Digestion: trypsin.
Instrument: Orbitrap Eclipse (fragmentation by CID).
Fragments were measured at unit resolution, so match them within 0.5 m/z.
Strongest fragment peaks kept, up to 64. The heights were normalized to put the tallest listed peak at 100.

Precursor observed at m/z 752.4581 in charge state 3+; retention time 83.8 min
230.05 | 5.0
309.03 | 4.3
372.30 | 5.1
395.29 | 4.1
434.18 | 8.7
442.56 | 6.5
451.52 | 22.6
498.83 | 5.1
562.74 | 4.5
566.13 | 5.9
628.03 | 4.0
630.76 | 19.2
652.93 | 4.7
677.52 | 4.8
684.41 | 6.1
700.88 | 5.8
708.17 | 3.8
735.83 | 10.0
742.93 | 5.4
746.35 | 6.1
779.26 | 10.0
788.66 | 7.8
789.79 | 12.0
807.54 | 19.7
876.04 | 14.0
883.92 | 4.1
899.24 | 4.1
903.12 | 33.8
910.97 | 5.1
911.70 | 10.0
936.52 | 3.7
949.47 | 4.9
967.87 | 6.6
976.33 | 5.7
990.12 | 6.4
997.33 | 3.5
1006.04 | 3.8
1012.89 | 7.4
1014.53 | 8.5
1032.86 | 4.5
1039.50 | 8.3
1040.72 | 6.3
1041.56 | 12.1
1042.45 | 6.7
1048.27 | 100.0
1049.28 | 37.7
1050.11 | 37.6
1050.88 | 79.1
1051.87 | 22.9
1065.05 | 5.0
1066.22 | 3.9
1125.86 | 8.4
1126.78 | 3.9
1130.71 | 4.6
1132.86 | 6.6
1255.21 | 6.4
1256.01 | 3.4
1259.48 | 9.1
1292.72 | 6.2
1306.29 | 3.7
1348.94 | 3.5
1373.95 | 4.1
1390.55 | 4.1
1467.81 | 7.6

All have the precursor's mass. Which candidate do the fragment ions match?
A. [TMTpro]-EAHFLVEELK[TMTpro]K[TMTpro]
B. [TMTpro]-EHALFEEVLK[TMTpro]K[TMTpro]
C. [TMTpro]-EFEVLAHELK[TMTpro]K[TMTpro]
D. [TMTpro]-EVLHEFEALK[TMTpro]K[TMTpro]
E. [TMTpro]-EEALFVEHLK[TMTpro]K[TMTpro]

Answer: A
b and y ions matched in the spectrum: 19 for A, 11 for B, 12 for C, 9 for D and 9 for E.

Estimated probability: 99%
What each peak is: y1 (451.52) | y4 (1125.86) | y5²⁺ (628.03) | y6²⁺ (677.52) | y8²⁺ (807.54) | y9²⁺ (876.04) | y10²⁺ (911.70) | b1 (434.18) | b4 (789.79) | b4²⁺ (395.29) | b7 (1130.71) | b7²⁺ (566.13) | b8 (1259.48) | b8²⁺ (630.76) | b10²⁺ (903.12) | y4 isotope (1126.78)